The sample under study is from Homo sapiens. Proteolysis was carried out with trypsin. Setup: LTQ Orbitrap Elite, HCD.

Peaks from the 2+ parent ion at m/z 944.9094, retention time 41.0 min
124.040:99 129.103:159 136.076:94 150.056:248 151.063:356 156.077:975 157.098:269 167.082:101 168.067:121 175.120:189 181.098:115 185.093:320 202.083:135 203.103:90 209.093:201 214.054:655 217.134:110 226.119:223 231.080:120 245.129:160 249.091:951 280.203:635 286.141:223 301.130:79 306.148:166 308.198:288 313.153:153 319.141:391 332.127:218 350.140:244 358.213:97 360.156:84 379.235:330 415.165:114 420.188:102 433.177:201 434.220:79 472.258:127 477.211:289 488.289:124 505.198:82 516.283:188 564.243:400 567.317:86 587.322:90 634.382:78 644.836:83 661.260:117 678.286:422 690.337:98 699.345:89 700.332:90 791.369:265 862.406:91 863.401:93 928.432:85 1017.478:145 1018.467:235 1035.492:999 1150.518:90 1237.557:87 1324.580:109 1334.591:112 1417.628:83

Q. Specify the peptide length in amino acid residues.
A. 17 residues in total.

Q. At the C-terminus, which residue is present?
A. Histidine (H).

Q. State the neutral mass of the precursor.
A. 1887.804 Da; that is (m/z − 1.00728) times 2.

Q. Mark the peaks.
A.
156.077	y1
319.141	y2
420.188	y3
477.211	y4
564.243	y5
678.286	y6
791.369	y7
1035.492	y9
1150.518	y10
1237.557	y11
1324.580	y12
249.091	b2
350.140	b3
301.130	y2-18
661.260	y6-17
1017.478	y9-18
1018.467	y9-17
185.093	b2-64
231.080	b2-18
286.141	b3-64
332.127	b3-18
433.177	b4-18
202.083	internal-NS
203.103	internal-TT
217.134	internal-PF-28
245.129	internal-PF
358.213	internal-PFL
360.156	internal-DPF
472.258	internal-PFLN
136.076	immonium Y

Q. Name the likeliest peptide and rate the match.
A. TM(ox)TTNSSDPFLNSGTYH
Confidence: 99%
Other possibilities: -

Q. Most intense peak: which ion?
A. It is y9 at m/z 1035.492: the last 9 residues (PFLNSGTYH), charge 1+.